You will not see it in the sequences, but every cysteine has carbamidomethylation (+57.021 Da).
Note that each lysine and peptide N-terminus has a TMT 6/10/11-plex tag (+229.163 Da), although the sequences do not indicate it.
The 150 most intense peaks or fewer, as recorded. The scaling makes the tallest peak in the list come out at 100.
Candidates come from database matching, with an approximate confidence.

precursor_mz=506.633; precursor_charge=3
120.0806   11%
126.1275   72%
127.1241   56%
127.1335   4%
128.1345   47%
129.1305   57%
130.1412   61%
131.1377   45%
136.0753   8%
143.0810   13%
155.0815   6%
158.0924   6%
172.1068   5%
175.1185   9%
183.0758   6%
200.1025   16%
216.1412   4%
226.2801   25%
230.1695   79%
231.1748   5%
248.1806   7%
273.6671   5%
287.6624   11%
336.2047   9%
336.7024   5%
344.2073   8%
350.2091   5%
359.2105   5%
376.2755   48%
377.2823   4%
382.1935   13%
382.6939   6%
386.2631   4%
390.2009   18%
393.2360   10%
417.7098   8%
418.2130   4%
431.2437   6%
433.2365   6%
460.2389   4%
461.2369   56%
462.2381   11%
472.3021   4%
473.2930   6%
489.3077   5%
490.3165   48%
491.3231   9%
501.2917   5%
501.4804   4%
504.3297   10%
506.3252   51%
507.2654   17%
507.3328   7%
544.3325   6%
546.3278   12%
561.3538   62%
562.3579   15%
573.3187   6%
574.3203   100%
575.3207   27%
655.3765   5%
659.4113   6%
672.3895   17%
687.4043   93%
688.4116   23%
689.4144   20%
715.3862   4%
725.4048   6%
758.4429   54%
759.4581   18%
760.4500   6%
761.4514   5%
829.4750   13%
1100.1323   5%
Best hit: CALLAAQANK
Conf.: 0.99
Modifications: only the fixed ones; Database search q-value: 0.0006; From protein: Rabankyrin-5 (ANKFY1, Q9P2R3); Organism: Homo sapiens; Measured neutral mass: 1516.877 Da; Order not shown by the fragments: none
Identified fragments: 574.3203 b3, 687.4043 b4, 230.1695 tag ion, 126.1275 reporter, 561.3538 y3, 130.1412 reporter, 129.1305 reporter, 127.1241 reporter, 461.2369 b2, 758.4429 b5, 376.2755 y1, 490.3165 y2, 128.1345 reporter, 131.1377 reporter, 575.3207 b3 13C, 688.4116 b4 13C, 689.4144 b4 13C2, 390.2009 b1, 672.3895 y4-NH3, 200.1025 internal AQ, 562.3579 y3 13C, 143.0810 internal AA, 829.4750 b6, 546.3278 a3, 462.2381 b2 13C, 491.3231 y2 13C, 544.3325 y3-NH3, 760.4500 y5, 473.2930 y2-NH3, 659.4113 a4, 231.1748 tag ion 13C, 761.4514 y5 13C, 172.1068 internal AQ-CO, 127.1335 reporter, 377.2823 y1 13C

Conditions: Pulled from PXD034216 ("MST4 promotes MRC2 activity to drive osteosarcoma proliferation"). Biological source: Homo sapiens. Sample details: strain: SaOS-2; material: osteosarcoma cells; tmt mix: MST4 overexpression and empty vector control, three replicates each. Digestion protease: trypsin. Mass spectrometer Orbitrap Fusion, fragmentation HCD.